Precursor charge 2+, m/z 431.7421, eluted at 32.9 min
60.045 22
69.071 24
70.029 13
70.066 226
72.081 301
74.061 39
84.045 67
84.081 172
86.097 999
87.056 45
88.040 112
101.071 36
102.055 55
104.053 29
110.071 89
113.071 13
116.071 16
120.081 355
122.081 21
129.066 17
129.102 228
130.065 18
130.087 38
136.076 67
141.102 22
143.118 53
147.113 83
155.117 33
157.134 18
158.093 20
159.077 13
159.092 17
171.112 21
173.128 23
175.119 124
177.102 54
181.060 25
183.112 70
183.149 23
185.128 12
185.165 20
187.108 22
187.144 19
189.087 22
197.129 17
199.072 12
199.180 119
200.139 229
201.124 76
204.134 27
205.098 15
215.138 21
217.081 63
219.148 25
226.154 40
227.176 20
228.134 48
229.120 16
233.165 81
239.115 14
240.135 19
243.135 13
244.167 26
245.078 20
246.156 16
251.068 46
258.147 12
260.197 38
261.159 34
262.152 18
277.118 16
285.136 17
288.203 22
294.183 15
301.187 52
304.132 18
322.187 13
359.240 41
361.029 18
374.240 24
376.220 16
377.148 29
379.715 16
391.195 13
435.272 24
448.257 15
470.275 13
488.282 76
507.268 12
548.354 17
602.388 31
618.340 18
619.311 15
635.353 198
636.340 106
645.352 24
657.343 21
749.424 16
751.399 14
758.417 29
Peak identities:
* 147.113 = y1
* 261.159 = y2
* 635.353 = y5
* 228.134 = b2
* 488.282 = b4
* 129.102 = y1-H2O
* 130.087 = y1-NH3
* 470.275 = b4-H2O
* 200.139 = a2
* 84.081 = K-NH3 immonium
* 86.097 = L/I immonium
* 87.056 = N immonium
* 120.081 = F immonium
Candidate sequences:
1. INFLNNK (50%)
2. NLFELAR (25%)
Different peptides fit this precursor.
Observed mass: 861.470 Da

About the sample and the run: This one is from Pocillopora acuta. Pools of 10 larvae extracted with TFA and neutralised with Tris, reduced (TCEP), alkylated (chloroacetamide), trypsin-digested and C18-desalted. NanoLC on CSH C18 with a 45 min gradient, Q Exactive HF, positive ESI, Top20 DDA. Sample details: material: whole larvae (pool of 10); time: stage 4 settler. Proteolytic enzyme: trypsin. Instrument: Q Exactive HF; fragmentation: HCD.